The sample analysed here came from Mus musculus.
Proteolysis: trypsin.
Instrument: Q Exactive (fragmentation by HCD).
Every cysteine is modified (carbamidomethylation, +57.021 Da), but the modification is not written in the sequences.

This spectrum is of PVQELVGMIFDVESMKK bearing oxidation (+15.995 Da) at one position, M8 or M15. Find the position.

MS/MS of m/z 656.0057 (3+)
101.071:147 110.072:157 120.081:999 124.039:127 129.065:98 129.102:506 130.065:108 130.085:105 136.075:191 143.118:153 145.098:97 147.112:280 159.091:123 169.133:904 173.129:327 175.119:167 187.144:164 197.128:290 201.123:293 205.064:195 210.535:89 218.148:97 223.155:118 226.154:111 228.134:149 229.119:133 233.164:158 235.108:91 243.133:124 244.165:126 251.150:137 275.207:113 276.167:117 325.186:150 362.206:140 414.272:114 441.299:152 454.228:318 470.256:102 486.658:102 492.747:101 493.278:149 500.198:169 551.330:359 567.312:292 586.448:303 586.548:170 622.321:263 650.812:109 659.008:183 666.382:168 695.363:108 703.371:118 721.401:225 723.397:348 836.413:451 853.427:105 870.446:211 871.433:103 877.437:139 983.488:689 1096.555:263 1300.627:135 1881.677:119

Fits M8, not M15: y7 at 836.413, y8 at 983.488 and y9 at 1096.555. M8 bears the modification, and the peptide is PVQELVGM(ox)IFDVESMKK.

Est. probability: 99%
Fragment annotation:
m/z 147.11: y1
m/z 275.21: y2
m/z 493.28: y4
m/z 622.32: y5
m/z 721.40: y6
m/z 836.41: y7
m/z 983.49: y8
m/z 1096.56: y9
m/z 1300.63: y11
m/z 650.81: y11++
m/z 197.13: b2
m/z 325.19: b3
m/z 454.23: b4
m/z 567.31: b5
m/z 666.38: b6
m/z 723.40: b7
m/z 870.45: b8
m/z 129.10: y1-H2O
m/z 130.09: y1-NH3
m/z 703.37: y6-H2O
m/z 169.13: a2
m/z 201.12: int VE-CO
m/z 205.06: int GM(ox)
m/z 228.13: int VQ
m/z 229.12: int VE
m/z 243.13: int EL
m/z 470.26: int VQEL
m/z 101.07: immonium Q
m/z 120.08: immonium F